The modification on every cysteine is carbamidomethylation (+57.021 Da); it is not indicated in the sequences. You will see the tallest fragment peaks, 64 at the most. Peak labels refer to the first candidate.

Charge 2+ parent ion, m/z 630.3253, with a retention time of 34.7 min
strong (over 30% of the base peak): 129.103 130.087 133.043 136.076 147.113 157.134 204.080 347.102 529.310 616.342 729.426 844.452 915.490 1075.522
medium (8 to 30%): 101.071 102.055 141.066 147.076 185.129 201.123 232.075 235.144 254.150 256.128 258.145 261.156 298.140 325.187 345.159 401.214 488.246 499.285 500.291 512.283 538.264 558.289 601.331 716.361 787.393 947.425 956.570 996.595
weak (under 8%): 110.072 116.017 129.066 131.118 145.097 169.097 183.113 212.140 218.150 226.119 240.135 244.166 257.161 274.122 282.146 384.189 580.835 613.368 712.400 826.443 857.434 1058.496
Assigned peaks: 147.113 [y1 +K], 529.310 [y4 +PRE], 616.342 [y5 +S], 729.426 [y6 +L], 844.452 [y7 +D], 915.490 [y8 +A], 1075.522 [y9 +C], 538.264 [y9++], 185.129 [b2 +AL], 345.159 [b3 +C], 129.103 [y1-H2O], 130.087 [y1-NH3], 258.145 [y2-H2O], 512.283 [y4-NH3], 712.400 [y6-NH3], 826.443 [y7-H2O], 1058.496 [y9-NH3], 157.134 [a2], 183.113 [int(LS-H2O)], 201.123 [int(LS)], 204.080 [int(CA-CO)], 232.075 [int(CA)], 274.122 [int(LC)], 347.102 [int(CAD)], 102.055 [immonium E], 133.043 [immonium C(cam)]
Best candidate: ALCADLSPREK 0.99
Explained intensity: 69%; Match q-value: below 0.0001; Neutral mass: 1258.636 Da; Order not fixed by the main ion series: A1-L2, P8-E10

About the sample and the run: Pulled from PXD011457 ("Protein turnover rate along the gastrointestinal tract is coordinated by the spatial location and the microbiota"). This sample is of Mus musculus origin. Sample details: fraction: SAX fraction pH 11. Digestion protease: trypsin. Fragmentation used: HCD.